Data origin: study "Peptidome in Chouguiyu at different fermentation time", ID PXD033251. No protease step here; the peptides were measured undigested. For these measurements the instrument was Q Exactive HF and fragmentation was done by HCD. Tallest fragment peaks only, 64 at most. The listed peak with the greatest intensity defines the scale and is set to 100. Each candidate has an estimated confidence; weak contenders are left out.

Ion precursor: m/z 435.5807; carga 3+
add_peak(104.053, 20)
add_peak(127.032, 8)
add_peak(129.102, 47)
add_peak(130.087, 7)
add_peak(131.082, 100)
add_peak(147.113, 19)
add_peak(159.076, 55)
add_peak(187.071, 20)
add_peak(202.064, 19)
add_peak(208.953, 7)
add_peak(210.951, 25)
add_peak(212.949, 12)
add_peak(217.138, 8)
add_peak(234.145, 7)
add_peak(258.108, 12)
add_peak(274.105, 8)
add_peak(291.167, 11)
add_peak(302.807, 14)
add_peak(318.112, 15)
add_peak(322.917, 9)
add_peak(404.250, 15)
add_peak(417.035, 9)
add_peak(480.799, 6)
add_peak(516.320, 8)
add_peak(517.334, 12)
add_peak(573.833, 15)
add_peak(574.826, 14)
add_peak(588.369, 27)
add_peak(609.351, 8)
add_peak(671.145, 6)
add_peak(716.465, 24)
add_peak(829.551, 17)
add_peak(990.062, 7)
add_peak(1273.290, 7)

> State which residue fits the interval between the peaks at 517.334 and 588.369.
The residue mass of alanine (A) is 71.037, which matches the gap of 71.035.

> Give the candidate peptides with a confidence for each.
#1 SADAMLKALLGSK (confidence 0.99)

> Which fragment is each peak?
104.053 imm M; 129.102 y1-H2O; 130.087 y1-NH3; 131.082 a2; 147.113 y1; 159.076 b2; 187.071 internal AD; 234.145 y2; 258.108 internal ADA; 274.105 b3; 291.167 y3; 318.112 internal DAM; 404.250 y4; 480.799 y9 2+; 516.320 y10 2+; 517.334 y5; 573.833 y11 2+; 588.369 y6; 609.351 y12 2+; 716.465 y7; 829.551 y8

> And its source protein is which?
Troponin I (B9VJM2), residues 113 to 125.

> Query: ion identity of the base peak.
Peak m/z 131.082 -> a2: the first 2 residues (SA), charge 1+, minus CO.